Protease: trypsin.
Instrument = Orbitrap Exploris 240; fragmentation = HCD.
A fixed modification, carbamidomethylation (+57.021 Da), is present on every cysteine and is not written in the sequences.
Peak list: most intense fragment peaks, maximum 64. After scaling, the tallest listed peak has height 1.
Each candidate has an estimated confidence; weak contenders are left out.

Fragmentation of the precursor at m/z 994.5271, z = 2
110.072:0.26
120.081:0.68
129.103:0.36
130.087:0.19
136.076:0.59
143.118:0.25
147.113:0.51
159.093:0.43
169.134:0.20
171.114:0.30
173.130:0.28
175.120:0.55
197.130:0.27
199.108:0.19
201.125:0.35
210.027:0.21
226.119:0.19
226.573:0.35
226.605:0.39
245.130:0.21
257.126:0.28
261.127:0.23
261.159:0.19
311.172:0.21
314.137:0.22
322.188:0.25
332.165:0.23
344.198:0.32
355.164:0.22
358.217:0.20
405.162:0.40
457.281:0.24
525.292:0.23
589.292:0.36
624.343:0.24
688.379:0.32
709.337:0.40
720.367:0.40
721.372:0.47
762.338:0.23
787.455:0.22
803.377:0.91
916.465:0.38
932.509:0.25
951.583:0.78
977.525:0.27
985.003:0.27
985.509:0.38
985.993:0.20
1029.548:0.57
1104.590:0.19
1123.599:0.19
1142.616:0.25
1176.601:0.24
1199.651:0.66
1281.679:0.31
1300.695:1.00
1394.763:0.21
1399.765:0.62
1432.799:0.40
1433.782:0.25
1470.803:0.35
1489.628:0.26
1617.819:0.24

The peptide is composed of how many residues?
17 residues.

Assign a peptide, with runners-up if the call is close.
{"WAM[Oxidation]LAVTGIIIPECLER": "99%"}

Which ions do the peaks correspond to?
1300.695 → y11
803.377 → y6
1199.651 → y10
1399.765 → y12
1029.548 → y8
175.120 → y1
159.093 → imm W
405.162 → b3
985.509 → parent-H2O++
916.465 → y7
589.292 → b5
1470.803 → y13
1142.616 → y9
332.165 → int(AM[Oxidation]L)

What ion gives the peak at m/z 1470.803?
The peak at m/z 1470.803 belongs to y13, i.e. the last 13 residues (AVTGIIIPECLER), charge 1+.

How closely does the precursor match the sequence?
We calculate m/z 994.5208, so the error is +6.3 ppm.